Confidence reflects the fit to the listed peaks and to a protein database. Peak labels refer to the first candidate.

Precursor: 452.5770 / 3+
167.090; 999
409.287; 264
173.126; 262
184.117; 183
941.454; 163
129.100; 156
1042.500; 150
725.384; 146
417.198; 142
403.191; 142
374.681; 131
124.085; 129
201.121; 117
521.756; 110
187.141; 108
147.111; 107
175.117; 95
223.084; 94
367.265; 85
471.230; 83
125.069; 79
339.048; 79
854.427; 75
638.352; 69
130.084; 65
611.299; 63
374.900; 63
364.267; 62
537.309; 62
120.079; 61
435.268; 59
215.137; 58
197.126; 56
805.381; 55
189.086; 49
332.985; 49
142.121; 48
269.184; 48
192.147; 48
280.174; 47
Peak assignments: 941.454 (y8); 1042.500 (y9); 725.384 (y6); 521.756 (y9 2+); 187.141 (a2); 175.117 (y1); 471.230 (y8 2+); 854.427 (y7); 638.352 (y5); 537.309 (y4); 120.079 (Imm-F); 215.137 (b2); 197.126 (b2-H2O)
Match: ITVTSESTFSKR (firm, 98%)
Mods: none; Calculated mass: 1354.7092 Da; Mass error: -0.1 ppm; Bonds covered: 8 of 11; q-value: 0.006; Neutral mass: 1354.709 Da

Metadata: RNA-centric pull-down of plant proteins with RNA fragment baits; proteomic LC-MS/MS on an Orbitrap Exploris 480. Sample conditions: organism: Nicotiana benthamiana. The protease used was trypsin. Fragment spectra were generated by HCD and measured on Orbitrap Exploris 480.